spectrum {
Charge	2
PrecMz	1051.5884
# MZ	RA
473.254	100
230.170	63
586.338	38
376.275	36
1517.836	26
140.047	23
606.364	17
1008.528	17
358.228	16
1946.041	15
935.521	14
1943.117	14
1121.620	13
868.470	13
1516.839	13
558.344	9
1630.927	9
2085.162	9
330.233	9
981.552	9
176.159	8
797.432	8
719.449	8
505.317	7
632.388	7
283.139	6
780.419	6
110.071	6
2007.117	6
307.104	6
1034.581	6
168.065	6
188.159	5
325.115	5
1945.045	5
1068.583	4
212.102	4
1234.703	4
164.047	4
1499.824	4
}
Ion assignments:
y1: 376.275
y2: 505.317
y3: 606.364
y4: 719.449
y6: 935.521
y7: 1034.581
y8: 1121.620
y9: 1234.703
y12: 1516.839
b1: 358.228
b2: 473.254
b3: 586.338
b5: 797.432
b6: 868.470
b7: 981.552
b8: 1068.583
a1: 330.233
a3: 558.344
internal PN: 212.102
internal PNA: 283.139
tag ion: 230.170
Best hit: [TMT6plex]-QDLPNALSVSEITEK[TMT6plex]
Posterior probability: 99%
PTMs: a TMT 6/10/11-plex tag on the N-terminus and a TMT 6/10/11-plex tag on K15
Bond coverage: 12 of 14
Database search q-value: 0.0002
Measured neutral mass: 2101.162 Da
Stretches of unproven order: P4-N5, S10-E11

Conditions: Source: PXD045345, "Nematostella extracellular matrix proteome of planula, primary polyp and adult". This sample is of Nematostella vectensis origin. Sample conditions: material: decellularized mesoglea (extracellular matrix). Proteolysis was carried out with trypsin. The spectra were recorded on Q Exactive.